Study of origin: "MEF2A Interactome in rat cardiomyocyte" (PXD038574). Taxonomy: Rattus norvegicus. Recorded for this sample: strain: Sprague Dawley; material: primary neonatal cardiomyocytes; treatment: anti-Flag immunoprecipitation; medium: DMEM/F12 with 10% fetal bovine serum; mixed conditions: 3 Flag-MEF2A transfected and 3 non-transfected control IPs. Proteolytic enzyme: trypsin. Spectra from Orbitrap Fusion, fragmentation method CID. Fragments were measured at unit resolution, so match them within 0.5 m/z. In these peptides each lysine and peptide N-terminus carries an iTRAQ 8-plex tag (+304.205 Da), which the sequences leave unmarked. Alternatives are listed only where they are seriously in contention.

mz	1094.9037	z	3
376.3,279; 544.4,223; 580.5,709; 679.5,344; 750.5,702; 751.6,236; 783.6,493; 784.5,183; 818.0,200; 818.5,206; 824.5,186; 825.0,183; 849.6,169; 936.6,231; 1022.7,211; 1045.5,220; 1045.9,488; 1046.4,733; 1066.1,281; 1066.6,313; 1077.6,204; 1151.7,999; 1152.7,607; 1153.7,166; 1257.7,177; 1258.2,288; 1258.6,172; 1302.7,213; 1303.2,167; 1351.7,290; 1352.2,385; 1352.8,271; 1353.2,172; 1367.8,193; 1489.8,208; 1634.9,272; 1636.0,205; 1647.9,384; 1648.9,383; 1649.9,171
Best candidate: APAPAAPAAEPQ[+0.9840]AEAPVASSEQSVAVKE (prob. 50%); else APAPAAPAAEPQAEAPVASSEQSVAVKE as its M+1 isotope (prob. 25%); else none of these (prob. 25%)
The extra dalton could be deamidation or an isotope peak.
Neutral mass: 3281.689 Da
Labelled peaks (first sequence):
| m/z | ion |
|---|---|
| 376.3 | b1 |
| 544.4 | b3 |
| 580.5 | y2 |
| 679.5 | y3 |
| 750.5 | y4 |
| 751.6 | y4 M+1 |
| 783.6 | b6 |
| 784.5 | b6 M+1 |
| 818.0 | y13++ |
| 825.0 | b15++ |
| 849.6 | y5 |
| 936.6 | y6 |
| 1022.7 | b9 |
| 1045.9 | b20++ |
| 1066.6 | y18++ |
| 1151.7 | b10 |
| 1152.7 | b10 M+1 |
| 1258.2 | b24-H2O++ |
| 1302.7 | b25++ |
| 1352.2 | b26++ |
| 1367.8 | y10 |
| 1634.9 | y13 |
| 1636.0 | y13 M+1 |